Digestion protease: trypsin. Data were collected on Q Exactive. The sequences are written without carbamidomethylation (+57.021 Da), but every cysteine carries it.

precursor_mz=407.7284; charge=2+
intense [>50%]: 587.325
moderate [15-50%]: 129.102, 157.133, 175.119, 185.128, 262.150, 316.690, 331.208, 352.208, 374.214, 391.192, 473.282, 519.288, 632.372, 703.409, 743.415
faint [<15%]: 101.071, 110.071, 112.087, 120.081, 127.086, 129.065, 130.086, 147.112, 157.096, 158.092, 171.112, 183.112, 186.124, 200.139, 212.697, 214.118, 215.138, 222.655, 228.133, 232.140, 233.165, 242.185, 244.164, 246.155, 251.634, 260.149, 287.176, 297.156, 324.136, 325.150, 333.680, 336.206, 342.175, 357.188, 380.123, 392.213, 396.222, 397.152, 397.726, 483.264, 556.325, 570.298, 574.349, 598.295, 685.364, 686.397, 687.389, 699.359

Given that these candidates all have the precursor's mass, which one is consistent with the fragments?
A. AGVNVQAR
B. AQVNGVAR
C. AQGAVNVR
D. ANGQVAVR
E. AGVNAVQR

Answer: A
Matched b and y ions stand at 10 for A, 3 for B, 2 for C, 2 for D and 8 for E.

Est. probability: 0.99
Annotation: 175.119: y1+, 246.155: y2+, 374.214: y3+, 473.282: y4+, 587.325: y5+, 686.397: y6+, 743.415: y7+, 129.065: b2+, 228.133: b3+, 342.175: b4+, 158.092: y1-NH3+, 357.188: y3-NH3+, 570.298: y5-NH3+, 325.150: b4-NH3+, 101.071: a2+, 200.139: a3+, 112.087: immonium R-NH3